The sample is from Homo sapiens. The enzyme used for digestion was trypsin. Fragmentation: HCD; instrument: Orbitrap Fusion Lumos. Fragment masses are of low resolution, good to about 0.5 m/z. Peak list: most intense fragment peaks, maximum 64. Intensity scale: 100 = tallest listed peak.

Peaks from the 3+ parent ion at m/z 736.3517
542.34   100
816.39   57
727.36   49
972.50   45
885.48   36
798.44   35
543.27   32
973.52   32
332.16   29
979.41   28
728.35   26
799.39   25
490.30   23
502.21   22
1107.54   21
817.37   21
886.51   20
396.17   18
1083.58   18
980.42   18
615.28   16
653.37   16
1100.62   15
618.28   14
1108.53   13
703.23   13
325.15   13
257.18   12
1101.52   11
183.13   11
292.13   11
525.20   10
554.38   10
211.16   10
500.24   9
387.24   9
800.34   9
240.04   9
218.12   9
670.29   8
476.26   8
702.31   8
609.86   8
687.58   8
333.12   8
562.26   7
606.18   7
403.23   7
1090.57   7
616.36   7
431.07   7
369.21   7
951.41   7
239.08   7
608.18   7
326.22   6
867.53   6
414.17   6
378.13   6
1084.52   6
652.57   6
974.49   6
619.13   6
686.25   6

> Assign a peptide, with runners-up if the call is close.
IPSAMDSNYQQSSAGQPINAK
Assignment confidence: almost certain

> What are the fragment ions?
218.12: y(2); 332.16: y(3); 542.34: y(5); 670.29: y(6); 727.36: y(7); 798.44: y(8); 885.48: y(9); 972.50: y(10); 1100.62: y(11); 211.16: b(2); 369.21: b(4); 500.24: b(5); 615.28: b(6); 702.31: b(7); 816.39: b(8); 979.41: b(9); 1107.54: b(10); 554.38: b(10)^2; 618.28: b(11)^2; 867.53: y(9)-H2O; 1083.58: y(11)-NH3; 183.13: a(2); 951.41: a(9); 543.27: y(5) iso1; 616.36: b(6) iso1; 728.35: y(7) iso1; 817.37: b(8) iso1; 886.51: y(9) iso1; 973.52: y(10) iso1; 980.42: b(9) iso1; 1084.52: y(11)-NH3 iso1; 1101.52: y(11) iso1; 1108.53: b(10) iso1

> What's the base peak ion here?
At m/z 542.34 the ion is y(5), which denotes the last 5 residues (PINAK), charge 1+.